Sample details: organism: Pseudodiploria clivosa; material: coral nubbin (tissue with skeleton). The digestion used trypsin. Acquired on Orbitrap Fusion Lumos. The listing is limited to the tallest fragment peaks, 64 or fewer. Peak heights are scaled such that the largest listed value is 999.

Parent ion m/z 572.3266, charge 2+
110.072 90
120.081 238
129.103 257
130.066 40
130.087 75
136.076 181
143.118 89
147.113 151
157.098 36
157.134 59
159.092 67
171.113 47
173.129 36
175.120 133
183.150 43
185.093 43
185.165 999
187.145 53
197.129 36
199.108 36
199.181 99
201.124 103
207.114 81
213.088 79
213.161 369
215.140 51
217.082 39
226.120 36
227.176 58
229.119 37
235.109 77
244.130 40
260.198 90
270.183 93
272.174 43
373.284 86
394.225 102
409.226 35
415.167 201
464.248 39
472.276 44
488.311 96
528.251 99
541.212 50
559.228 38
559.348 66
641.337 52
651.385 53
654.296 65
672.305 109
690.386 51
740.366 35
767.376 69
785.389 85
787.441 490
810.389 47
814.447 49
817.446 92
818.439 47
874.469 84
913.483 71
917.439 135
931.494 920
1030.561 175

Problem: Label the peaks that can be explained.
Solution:
a2	185.165
y9	931.494
y7	787.441
b2	213.161
y1-H2O	129.103
int(PMAD)	415.167
y10	1030.561
y1	147.113
int(DL-CO)	201.124
y7++	394.225
int(PMADL)	528.251
int(LL-CO)	199.181
y4	488.311
b3	270.183
y2	260.198
y3	373.284
y8	874.469
y1-NH3	130.087
y9-H2O	913.483
y5	559.348
int(LL)	227.176
int(PMADLL)	641.337
y6	690.386
int(SP)	185.093
int(VGS)	244.130
int(DL)	229.119
int(VGS-H2O)	226.120
int(VG)	157.098

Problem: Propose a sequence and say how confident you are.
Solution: {"IVGSPMADLLK": "99%"}

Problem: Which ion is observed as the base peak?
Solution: m/z 185.165 represents a2, namely the first 2 residues (IV), charge 1+, minus CO.